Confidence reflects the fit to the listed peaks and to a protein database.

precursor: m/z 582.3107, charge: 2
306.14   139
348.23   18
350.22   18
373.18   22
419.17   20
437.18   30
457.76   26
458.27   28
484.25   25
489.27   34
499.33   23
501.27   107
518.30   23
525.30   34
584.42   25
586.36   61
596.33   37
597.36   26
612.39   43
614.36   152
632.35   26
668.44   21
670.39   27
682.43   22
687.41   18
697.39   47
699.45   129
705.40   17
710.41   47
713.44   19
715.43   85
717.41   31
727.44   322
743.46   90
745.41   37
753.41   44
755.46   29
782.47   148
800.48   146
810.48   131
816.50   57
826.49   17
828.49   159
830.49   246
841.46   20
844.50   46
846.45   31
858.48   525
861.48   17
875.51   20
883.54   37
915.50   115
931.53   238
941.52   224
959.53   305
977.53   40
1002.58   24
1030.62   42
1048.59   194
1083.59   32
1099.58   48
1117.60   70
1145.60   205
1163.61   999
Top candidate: DTRKLLMTW (0.99)
PTMs: none
Calculated monoisotopic mass: 1162.6169 Da
Mass error: -8.6 ppm
Intensity explained: 64%
Bonds covered: 7 of 8
Organism: Homo sapiens
Assignments: y2 (306.14); b3 (373.18); y3-H2O (419.17); y3 (437.18); b4-NH3 (484.25); internal-TRKL (499.33); b4 (501.27); a5 (586.36); b5-H2O (596.33); b5 (614.36); a6 (699.45); b6-NH3 (710.41); b6 (727.44); a7 (830.49); b7-NH3 (841.46); b7 (858.48); a8 (931.53); b8-H2O (941.52); b8 (959.53); y8 (1048.59); precursor (1163.61)

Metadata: Species of origin: Homo sapiens. Digestion enzyme: none used. The instrument was Bruker Daltonics timsTOF series.